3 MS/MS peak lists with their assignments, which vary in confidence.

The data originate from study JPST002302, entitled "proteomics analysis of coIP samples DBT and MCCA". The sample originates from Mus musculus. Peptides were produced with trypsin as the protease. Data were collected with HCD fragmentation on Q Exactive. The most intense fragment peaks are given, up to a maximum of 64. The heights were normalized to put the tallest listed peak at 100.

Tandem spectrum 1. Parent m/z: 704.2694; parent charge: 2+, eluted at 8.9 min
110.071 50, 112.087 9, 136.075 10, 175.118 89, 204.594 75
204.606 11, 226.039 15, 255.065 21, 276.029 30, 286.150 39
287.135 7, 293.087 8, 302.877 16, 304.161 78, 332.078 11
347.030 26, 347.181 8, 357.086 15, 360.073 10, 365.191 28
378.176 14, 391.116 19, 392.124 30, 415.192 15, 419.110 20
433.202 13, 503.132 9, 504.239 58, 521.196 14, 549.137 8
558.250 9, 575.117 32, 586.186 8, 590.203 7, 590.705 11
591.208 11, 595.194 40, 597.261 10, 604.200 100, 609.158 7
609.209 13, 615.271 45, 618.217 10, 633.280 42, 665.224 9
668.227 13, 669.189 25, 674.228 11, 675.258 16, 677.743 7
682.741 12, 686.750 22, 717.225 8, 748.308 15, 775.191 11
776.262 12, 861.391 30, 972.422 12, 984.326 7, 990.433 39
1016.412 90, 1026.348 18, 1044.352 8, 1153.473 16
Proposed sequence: VQHELDEAEER with an iron(III) ion in place of three protons (+52.911 Da) (unlocalised)
Confidence: highly likely, 90%
Labelled peaks:
110.071 50 <imm. H>, 112.087 9 <imm. R-17>, 136.075 10 <?>, 175.118 89 <y(1)>, 204.594 75 <?>
204.606 11 <?>, 226.039 15 <?>, 255.065 21 <?>, 276.029 30 <?>, 286.150 39 <y(2)-18>
287.135 7 <y(2)-17>, 293.087 8 <?>, 302.877 16 <?>, 304.161 78 <y(2)>, 332.078 11 <?>
347.030 26 <?>, 347.181 8 <b(3)-18>, 357.086 15 <?>, 360.073 10 <?>, 365.191 28 <b(3)>
378.176 14 <?>, 391.116 19 <?>, 392.124 30 <?>, 415.192 15 <y(3)-18>, 419.110 20 <?>
433.202 13 <y(3)>, 503.132 9 <?>, 504.239 58 <y(4)>, 521.196 14 <?>, 549.137 8 <?>
558.250 9 <?>, 575.117 32 <?>, 586.186 8 <?>, 590.203 7 <?>, 590.705 11 <y(9)^2+>
591.208 11 <y(9)^2+ isotope>, 595.194 40 <?>, 597.261 10 <?>, 604.200 100 <?>, 609.158 7 <?>
609.209 13 <?>, 615.271 45 <y(5)-18>, 618.217 10 <?>, 633.280 42 <y(5)>, 665.224 9 <?>
668.227 13 <?>, 669.189 25 <?>, 674.228 11 <?>, 675.258 16 <?>, 677.743 7 <?>
682.741 12 <?>, 686.750 22 <?>, 717.225 8 <?>, 748.308 15 <y(6)>, 775.191 11 <?>
776.262 12 <?>, 861.391 30 <y(7)>, 972.422 12 <?>, 984.326 7 <?>, 990.433 39 <?>
1016.412 90 <?>, 1026.348 18 <?>, 1044.352 8 <?>, 1153.473 16 <?>

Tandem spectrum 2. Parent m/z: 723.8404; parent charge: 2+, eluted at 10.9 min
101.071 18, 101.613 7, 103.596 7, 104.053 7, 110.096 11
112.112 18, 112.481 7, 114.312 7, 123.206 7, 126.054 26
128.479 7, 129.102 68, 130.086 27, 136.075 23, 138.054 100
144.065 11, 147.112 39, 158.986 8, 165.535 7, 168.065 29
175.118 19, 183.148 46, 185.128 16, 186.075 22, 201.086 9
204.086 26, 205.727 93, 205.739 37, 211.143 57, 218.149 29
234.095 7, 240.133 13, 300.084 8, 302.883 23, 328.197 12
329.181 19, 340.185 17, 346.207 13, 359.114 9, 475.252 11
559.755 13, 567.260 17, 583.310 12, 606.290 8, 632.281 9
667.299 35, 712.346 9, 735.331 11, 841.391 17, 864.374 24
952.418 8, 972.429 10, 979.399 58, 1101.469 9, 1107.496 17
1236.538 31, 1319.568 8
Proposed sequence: (+26)-LAEKDEEMEQAK
Confidence: about even, 50%
Labelled peaks:
101.071 18 <imm. Q>, 101.613 7 <?>, 103.596 7 <?>, 104.053 7 <imm. M>, 110.096 11 <?>
112.112 18 <a(1)>, 112.481 7 <?>, 114.312 7 <?>, 123.206 7 <?>, 126.054 26 <?>
128.479 7 <?>, 129.102 68 <y(1)-18>, 130.086 27 <y(1)-17>, 136.075 23 <?>, 138.054 100 <?>
144.065 11 <?>, 147.112 39 <y(1)>, 158.986 8 <?>, 165.535 7 <?>, 168.065 29 <?>
175.118 19 <?>, 183.148 46 <a(2)>, 185.128 16 <?>, 186.075 22 <?>, 201.086 9 <internal AE>
204.086 26 <?>, 205.727 93 <?>, 205.739 37 <?>, 211.143 57 <b(2)>, 218.149 29 <y(2)>
234.095 7 <?>, 240.133 13 <?>, 300.084 8 <?>, 302.883 23 <?>, 328.197 12 <y(3)-18>
329.181 19 <y(3)-17>, 340.185 17 <b(3)>, 346.207 13 <y(3)>, 359.114 9 <?>, 475.252 11 <y(4)>
559.755 13 <?>, 567.260 17 <?>, 583.310 12 <b(5)>, 606.290 8 <y(5)>, 632.281 9 <?>
667.299 35 <?>, 712.346 9 <b(6)>, 735.331 11 <y(6)>, 841.391 17 <b(7)>, 864.374 24 <y(7)>
952.418 8 <?>, 972.429 10 <b(8)>, 979.399 58 <y(8)>, 1101.469 9 <b(9)>, 1107.496 17 <y(9)>
1236.538 31 <y(10)>, 1319.568 8 <?>

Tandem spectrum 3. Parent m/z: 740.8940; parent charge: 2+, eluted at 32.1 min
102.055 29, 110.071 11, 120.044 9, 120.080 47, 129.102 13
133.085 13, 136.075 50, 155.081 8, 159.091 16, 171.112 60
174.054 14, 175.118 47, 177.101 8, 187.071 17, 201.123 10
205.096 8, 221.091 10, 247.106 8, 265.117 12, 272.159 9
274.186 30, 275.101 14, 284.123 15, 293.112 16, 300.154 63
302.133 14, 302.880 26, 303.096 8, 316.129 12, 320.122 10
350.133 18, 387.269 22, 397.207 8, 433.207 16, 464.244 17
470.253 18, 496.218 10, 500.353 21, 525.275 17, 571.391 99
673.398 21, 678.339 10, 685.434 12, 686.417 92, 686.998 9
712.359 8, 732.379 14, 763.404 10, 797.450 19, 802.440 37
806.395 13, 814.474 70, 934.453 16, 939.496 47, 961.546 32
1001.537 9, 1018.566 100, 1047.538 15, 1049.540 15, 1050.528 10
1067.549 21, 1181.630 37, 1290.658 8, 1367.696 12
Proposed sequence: LGEYGFQN(deam)AILVR
Confidence: about even, 50%
Other possibilities: LGEYGFQN(deam)ALIVR, about even, 50%
Mass alone cannot separate the I and L versions.
Labelled peaks (best match):
102.055 29 <imm. E>, 110.071 11 <?>, 120.044 9 <?>, 120.080 47 <imm. F>, 129.102 13 <?>
133.085 13 <?>, 136.075 50 <imm. Y>, 155.081 8 <?>, 159.091 16 <?>, 171.112 60 <b(2)>
174.054 14 <?>, 175.118 47 <y(1)>, 177.101 8 <internal GF-28>, 187.071 17 <internal GE>, 201.123 10 <?>
205.096 8 <internal GF>, 221.091 10 <internal YG>, 247.106 8 <?>, 265.117 12 <internal EY-28>, 272.159 9 <a(3)>
274.186 30 <y(2)>, 275.101 14 <internal EY-18>, 284.123 15 <?>, 293.112 16 <internal EY>, 300.154 63 <b(3)>
302.133 14 <?>, 302.880 26 <?>, 303.096 8 <?>, 316.129 12 <?>, 320.122 10 <?>
350.133 18 <internal GEY>, 387.269 22 <y(3)>, 397.207 8 <?>, 433.207 16 <?>, 464.244 17 <?>
470.253 18 <?>, 496.218 10 <internal YGFQ>, 500.353 21 <y(4)>, 525.275 17 <?>, 571.391 99 <y(5)>
673.398 21 <?>, 678.339 10 <?>, 685.434 12 <?>, 686.417 92 <y(6)>, 686.998 9 <?>
712.359 8 <?>, 732.379 14 <prec-17^2+>, 763.404 10 <?>, 797.450 19 <y(7)-17>, 802.440 37 <?>
806.395 13 <?>, 814.474 70 <y(7)>, 934.453 16 <?>, 939.496 47 <?>, 961.546 32 <y(8)>
1001.537 9 <y(9)-17>, 1018.566 100 <y(9)>, 1047.538 15 <?>, 1049.540 15 <?>, 1050.528 10 <?>
1067.549 21 <?>, 1181.630 37 <y(10)>, 1290.658 8 <?>, 1367.696 12 <y(12)>